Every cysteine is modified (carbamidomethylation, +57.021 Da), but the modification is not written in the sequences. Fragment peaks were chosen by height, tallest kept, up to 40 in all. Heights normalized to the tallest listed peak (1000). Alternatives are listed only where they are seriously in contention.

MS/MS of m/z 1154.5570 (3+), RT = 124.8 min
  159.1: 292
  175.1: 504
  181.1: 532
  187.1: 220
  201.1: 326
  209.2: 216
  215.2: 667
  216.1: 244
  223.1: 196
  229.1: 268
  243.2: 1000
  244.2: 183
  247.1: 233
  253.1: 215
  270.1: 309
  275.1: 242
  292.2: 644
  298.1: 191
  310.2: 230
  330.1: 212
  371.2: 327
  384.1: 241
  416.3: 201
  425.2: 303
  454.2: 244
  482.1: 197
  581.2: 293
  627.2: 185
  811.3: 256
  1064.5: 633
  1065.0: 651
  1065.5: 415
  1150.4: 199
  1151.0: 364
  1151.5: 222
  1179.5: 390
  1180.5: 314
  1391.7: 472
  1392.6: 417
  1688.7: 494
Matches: not identified
Precursor neutral mass: 3460.649 Da

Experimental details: The origin of the sample is Escherichia coli. Experimental condition: material: cells. The proteins had been digested by trypsin. Tandem mass spectra were obtained on Orbitrap Fusion Lumos. MS2 resolution: low (0.5 m/z tolerance).